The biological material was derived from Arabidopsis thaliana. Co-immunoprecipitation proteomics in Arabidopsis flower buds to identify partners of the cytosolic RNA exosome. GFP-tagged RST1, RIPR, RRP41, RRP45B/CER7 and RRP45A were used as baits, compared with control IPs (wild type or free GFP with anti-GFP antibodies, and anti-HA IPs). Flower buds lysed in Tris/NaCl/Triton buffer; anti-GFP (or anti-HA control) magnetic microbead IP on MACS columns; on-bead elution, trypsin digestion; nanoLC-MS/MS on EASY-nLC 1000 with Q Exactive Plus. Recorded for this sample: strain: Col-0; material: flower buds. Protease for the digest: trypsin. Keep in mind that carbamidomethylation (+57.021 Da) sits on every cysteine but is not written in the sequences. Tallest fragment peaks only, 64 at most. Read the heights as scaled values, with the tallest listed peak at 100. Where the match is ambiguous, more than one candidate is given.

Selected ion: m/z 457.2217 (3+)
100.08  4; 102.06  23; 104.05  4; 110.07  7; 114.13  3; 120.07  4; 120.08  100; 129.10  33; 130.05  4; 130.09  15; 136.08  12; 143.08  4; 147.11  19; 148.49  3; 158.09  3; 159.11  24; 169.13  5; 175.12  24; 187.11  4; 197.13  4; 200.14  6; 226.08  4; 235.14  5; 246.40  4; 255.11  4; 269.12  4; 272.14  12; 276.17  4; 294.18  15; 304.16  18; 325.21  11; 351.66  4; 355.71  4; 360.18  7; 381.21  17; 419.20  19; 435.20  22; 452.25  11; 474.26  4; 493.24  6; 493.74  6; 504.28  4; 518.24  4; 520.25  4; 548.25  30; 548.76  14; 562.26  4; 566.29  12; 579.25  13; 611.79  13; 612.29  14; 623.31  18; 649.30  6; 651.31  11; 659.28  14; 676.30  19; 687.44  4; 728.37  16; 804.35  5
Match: FERENAGNASFK (prob. 99%)
PTMs: none
Chemical formula: C59H88N18O20
Share of listed intensity explained: 48%
Precursor neutral mass: 1368.643 Da
Residues the ladder does not order: E2-E4
Assigned peaks:
| m/z | ion |
|---|---|
| 102.06 | E immonium |
| 120.08 | F immonium |
| 129.10 | y1-H2O |
| 130.09 | y1-NH3 |
| 147.11 | y1 |
| 294.18 | y2 |
| 381.21 | y3 |
| 452.25 | y4 |
| 562.26 | b4 |
| 566.29 | y5 |
| 611.79 | y11^2 |
| 612.29 | y11^2 M+1 |
| 623.31 | y6 |
| 659.28 | b5-NH3 |
| 676.30 | b5 |
| 804.35 | b7 |
Likely interfering peptide: RDFEENGSMER [z=3] - y1 175.12, b2 272.14, y2 304.16, b3 419.20, y3 435.20, b4 548.25, y5 579.25